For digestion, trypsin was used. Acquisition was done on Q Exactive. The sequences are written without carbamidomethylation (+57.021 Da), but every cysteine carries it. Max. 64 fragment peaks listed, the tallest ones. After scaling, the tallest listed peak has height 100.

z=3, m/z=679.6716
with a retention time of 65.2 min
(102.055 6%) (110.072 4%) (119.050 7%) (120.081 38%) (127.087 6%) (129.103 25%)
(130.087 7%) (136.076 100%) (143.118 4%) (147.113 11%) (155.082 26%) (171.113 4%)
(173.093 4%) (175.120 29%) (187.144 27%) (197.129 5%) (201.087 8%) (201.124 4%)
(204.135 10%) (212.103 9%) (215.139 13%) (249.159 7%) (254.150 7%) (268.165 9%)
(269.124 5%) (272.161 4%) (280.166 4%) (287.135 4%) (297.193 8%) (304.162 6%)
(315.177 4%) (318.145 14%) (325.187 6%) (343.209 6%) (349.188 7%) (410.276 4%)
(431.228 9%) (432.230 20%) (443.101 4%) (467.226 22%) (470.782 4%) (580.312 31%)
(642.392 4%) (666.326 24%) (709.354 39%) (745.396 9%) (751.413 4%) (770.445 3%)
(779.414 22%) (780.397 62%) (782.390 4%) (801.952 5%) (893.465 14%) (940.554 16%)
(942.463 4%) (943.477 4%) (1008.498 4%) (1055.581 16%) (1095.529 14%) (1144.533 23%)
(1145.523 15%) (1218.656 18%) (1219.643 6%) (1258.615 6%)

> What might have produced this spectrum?
#1 KGYPGYLYSDLAELYER [secure]

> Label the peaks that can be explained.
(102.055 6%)[imm(E)] (110.072 4%)[unassigned] (119.050 7%)[unassigned] (120.081 38%)[unassigned] (127.087 6%)[PG-CO internal] (129.103 25%)[unassigned]
(130.087 7%)[unassigned] (136.076 100%)[imm(Y)] (143.118 4%)[unassigned] (147.113 11%)[unassigned] (155.082 26%)[PG internal] (171.113 4%)[unassigned]
(173.093 4%)[AE-CO internal] (175.120 29%)[y1] (187.144 27%)[unassigned] (197.129 5%)[unassigned] (201.087 8%)[AE internal] (201.124 4%)[unassigned]
(204.135 10%)[unassigned] (212.103 9%)[unassigned] (215.139 13%)[unassigned] (249.159 7%)[unassigned] (254.150 7%)[unassigned] (268.165 9%)[unassigned]
(269.124 5%)[unassigned] (272.161 4%)[unassigned] (280.166 4%)[unassigned] (287.135 4%)[y2-NH3] (297.193 8%)[unassigned] (304.162 6%)[y2]
(315.177 4%)[unassigned] (318.145 14%)[GYP internal] (325.187 6%)[unassigned] (343.209 6%)[unassigned] (349.188 7%)[b3] (410.276 4%)[unassigned]
(431.228 9%)[PGYL internal] (432.230 20%)[unassigned] (443.101 4%)[unassigned] (467.226 22%)[y3] (470.782 4%)[unassigned] (580.312 31%)[y4]
(642.392 4%)[unassigned] (666.326 24%)[b6] (709.354 39%)[y5] (745.396 9%)[unassigned] (751.413 4%)[a7] (770.445 3%)[unassigned]
(779.414 22%)[b7] (780.397 62%)[y6] (782.390 4%)[unassigned] (801.952 5%)[unassigned] (893.465 14%)[y7] (940.554 16%)[unassigned]
(942.463 4%)[b8] (943.477 4%)[unassigned] (1008.498 4%)[y8] (1055.581 16%)[unassigned] (1095.529 14%)[y9] (1144.533 23%)[b10]
(1145.523 15%)[unassigned] (1218.656 18%)[unassigned] (1219.643 6%)[unassigned] (1258.615 6%)[y10]